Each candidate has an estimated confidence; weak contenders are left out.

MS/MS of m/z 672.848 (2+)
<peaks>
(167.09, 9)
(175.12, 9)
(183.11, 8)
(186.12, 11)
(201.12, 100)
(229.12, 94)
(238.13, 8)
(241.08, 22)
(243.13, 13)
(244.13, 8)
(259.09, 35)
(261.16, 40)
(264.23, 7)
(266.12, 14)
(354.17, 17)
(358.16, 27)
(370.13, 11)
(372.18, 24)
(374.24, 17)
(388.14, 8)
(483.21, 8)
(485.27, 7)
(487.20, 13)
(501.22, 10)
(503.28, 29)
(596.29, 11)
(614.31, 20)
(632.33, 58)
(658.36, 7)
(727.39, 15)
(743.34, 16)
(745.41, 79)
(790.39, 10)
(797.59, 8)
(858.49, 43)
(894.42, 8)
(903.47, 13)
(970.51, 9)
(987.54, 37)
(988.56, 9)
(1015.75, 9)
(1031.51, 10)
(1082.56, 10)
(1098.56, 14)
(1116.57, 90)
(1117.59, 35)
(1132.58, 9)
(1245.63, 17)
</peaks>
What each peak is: 261.16 = y2+, 374.24 = y3+, 503.28 = y4+, 632.33 = y5+, 745.41 = y6+, 858.49 = y7+, 987.54 = y8+, 1116.57 = y9+, 1245.63 = y10+, 229.12 = b2+, 358.16 = b3+, 487.20 = b4+, 244.13 = y2-NH3+, 485.27 = y4-H2O+, 614.31 = y5-H2O+, 727.39 = y6-H2O+, 970.51 = y8-NH3+, 1098.56 = y9-H2O+, 201.12 = a2+, 241.08 = int. EE-H2O, 243.13 = int. EL, 259.09 = int. EE, 354.17 = int. EEL-H2O, 370.13 = int. EEE-H2O, 372.18 = int. EEL, 388.14 = int. EEE, 501.22 = int. EEEL
Top hit: VEEELLEEINK
Confidence: 0.99
Not ruled out: none
Mods: none
Share of listed intensity explained: 79%
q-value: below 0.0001
Protein: Fumarate hydratase (Fumarase) (fumB, O67654)
Protein positions: 224-234
Taxon: Aquifex aeolicus
Neutral mass: 1343.681 Da
Order taken from the database: N10-K11

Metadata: The specimen is from Aquifex aeolicus. Sample details: strain: VF5; material: cells; medium: SME mineral medium with H2/CO2 and thiosulfate; time: late exponential phase; extract: soluble fraction. Protein cleavage by trypsin. Note that the data were acquired on Q Exactive with HCD fragmentation.